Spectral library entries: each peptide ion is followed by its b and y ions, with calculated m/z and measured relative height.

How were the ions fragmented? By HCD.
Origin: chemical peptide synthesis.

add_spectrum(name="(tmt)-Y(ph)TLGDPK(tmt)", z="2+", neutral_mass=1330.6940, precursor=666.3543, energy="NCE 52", peaks=[
    (473.328, 999, "y_2"),
    (473.200, 519, "b_1"),
    (376.276, 420, "y_1"),
    (574.248, 170, "b_2"),
    (859.380, 70, "b_5"),
    (687.332, 50, "b_3"),
    (744.353, 50, "b_4")
])

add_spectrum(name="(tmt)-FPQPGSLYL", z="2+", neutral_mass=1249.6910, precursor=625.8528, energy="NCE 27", peaks=[
    (602.350, 999, "b_3"),
    (956.540, 909, "b_7"),
    (295.165, 619, "y_2"),
    (843.456, 430, "b_6"),
    (649.356, 260, "y_6"),
    (377.239, 120, "b_1"),
    (756.424, 80, "b_5"),
    (1119.604, 40, "b_8"),
    (132.102, 30, "y_1")
])

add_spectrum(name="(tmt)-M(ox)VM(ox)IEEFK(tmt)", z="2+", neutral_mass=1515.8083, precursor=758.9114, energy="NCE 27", peaks=[
    (523.344, 999, "y_2"),
    (376.276, 839, "y_1"),
    (377.206, 809, "b_1"),
    (781.429, 659, "y_4"),
    (652.387, 599, "y_3"),
    (476.274, 500, "b_2"),
    (1041.549, 410, "y_6"),
    (894.513, 380, "y_5"),
    (1140.617, 330, "y_7"),
    (736.393, 300, "b_4"),
    (623.309, 250, "b_3"),
    (865.436, 230, "b_5"),
    (994.479, 230, "b_6"),
    (1141.547, 230, "b_7")
])

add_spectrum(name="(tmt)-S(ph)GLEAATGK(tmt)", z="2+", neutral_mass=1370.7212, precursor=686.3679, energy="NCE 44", peaks=[
    (433.297, 999, "y_2"),
    (534.345, 839, "y_3"),
    (376.276, 579, "y_1"),
    (605.382, 549, "y_4"),
    (676.419, 549, "y_5"),
    (397.169, 270, "b_1"),
    (805.462, 200, "y_6"),
    (696.317, 120, "b_4"),
    (975.567, 120, "y_8"),
    (567.274, 80, "b_3"),
    (454.190, 60, "b_2"),
    (918.546, 60, "y_7"),
    (767.354, 50, "b_5"),
    (838.391, 10, "b_6")
])

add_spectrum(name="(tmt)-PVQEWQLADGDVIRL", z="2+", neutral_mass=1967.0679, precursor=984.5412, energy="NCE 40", peaks=[
    (672.404, 999, "y_6"),
    (500.355, 859, "y_4"),
    (683.393, 629, "b_4"),
    (426.291, 519, "b_2"),
    (554.350, 480, "b_3"),
    (997.530, 250, "b_6"),
    (869.472, 200, "b_5"),
    (288.203, 180, "y_2"),
    (401.287, 100, "y_3"),
    (858.468, 90, "y_8"),
    (1110.615, 80, "b_7"),
    (1285.690, 80, "y_11"),
    (327.223, 70, "b_1"),
    (1296.679, 60, "b_9"),
    (787.431, 50, "y_7"),
    (971.552, 50, "y_9"),
    (1468.727, 50, "b_11"),
    (615.382, 40, "y_5"),
    (1099.611, 30, "y_10"),
    (1181.652, 30, "b_8"),
    (1414.733, 30, "y_12"),
    (1542.791, 20, "y_13"),
    (918.994, 10, "b_14++")
])

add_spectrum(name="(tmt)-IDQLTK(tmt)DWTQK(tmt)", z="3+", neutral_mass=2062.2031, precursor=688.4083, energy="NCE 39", peaks=[
    (636.882, 999, "b_7++"),
    (458.281, 959, "b_2"),
    (791.461, 559, "y_4"),
    (376.276, 519, "y_1"),
    (343.254, 350, "b_1"),
    (803.472, 330, "y_9++"),
    (605.382, 320, "y_3"),
    (504.334, 310, "y_2"),
    (586.340, 290, "b_3"),
    (860.985, 250, "y_10++"),
    (682.901, 180, "y_7++"),
    (699.424, 170, "b_4"),
    (906.488, 160, "y_5"),
    (632.377, 140, "y_6++"),
    (579.368, 110, "b_6++"),
    (739.443, 100, "y_8++"),
    (780.445, 100, "b_9++"),
    (800.472, 90, "b_5"),
    (729.922, 80, "b_8++"),
    (844.475, 60, "b_10++"),
    (1263.746, 20, "y_6")
])

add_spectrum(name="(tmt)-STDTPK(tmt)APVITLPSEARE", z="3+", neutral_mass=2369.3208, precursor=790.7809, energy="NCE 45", peaks=[
    (533.277, 999, "b_3"),
    (375.199, 380, "y_3"),
    (544.821, 330, "b_6++"),
    (580.340, 310, "b_7++"),
    (634.325, 240, "b_4"),
    (317.202, 210, "b_1"),
    (688.326, 200, "y_6"),
    (678.400, 170, "b_9++"),
    (1211.663, 120, "y_11"),
    (418.250, 100, "b_2"),
    (606.335, 80, "y_11++"),
    (628.866, 70, "b_8++"),
    (902.458, 70, "y_8"),
    (304.162, 60, "y_2"),
    (801.410, 60, "y_7"),
    (1015.542, 50, "y_9"),
    (591.273, 40, "y_5"),
    (734.942, 40, "b_10++"),
    (1282.700, 40, "y_12"),
    (504.241, 30, "y_4"),
    (148.060, 20, "y_1"),
    (731.377, 20, "b_5"),
    (1088.635, 20, "b_6"),
    (1114.610, 20, "y_10"),
    (785.466, 10, "b_11++"),
    (1159.672, 10, "b_7")
])